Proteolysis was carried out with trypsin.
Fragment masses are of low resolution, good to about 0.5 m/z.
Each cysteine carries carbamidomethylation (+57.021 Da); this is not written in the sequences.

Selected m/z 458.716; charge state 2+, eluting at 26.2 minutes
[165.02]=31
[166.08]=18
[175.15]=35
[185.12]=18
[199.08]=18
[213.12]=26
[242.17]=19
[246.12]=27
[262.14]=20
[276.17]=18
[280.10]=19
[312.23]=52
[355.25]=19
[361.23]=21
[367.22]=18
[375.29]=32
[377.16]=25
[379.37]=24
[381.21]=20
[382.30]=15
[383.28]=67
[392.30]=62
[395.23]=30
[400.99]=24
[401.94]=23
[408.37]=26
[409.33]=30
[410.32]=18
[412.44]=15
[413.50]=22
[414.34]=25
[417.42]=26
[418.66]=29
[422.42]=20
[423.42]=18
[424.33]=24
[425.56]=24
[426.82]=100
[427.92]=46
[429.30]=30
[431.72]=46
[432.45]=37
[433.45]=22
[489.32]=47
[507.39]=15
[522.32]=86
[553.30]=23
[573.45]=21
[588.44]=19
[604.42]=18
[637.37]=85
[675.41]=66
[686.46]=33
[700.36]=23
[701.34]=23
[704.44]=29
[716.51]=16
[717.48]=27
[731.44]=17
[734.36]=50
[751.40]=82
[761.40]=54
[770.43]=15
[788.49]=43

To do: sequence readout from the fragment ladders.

The neutral mass calculated from the precursor m/z 458.716 and charge 2+ is 915.417 Da.

y series, C-terminal end first, starting from the mass of water plus a proton (19.018):
y1 175.15: +156.13 = R
y2 276.17: +101.02 = T
y3 375.29: +99.12 = V
y4 522.32: +147.03 = F
y5 637.37: +115.05 = D
y6 751.40: +114.03 = N
Subtract the last y ion from the whole peptide (MH+): 165.02 = an open gap

b series, reading in from the N-terminus, initial value a proton (1.007):
b 166.08: +165.07 = an open gap
b 280.10: +114.02 = N
b 395.23: +115.13 = D

Partial sequence: <165.07>NDFVTR.

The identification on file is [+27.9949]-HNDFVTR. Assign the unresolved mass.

165.07 = [+27.9949]-H (calculated 165.054)
Peptide mass: 915.420 Da (calculated).

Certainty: 0.85
Annotation: 166.08 is b1, 175.15 is y1, 262.14 is b2-18, 276.17 is y2, 280.10 is b2, 367.22 is a3 or y6-18^2, 375.29 is y3, 377.16 is b3-18, 395.23 is b3, 522.32 is y4, 637.37 is y5, 751.40 is y6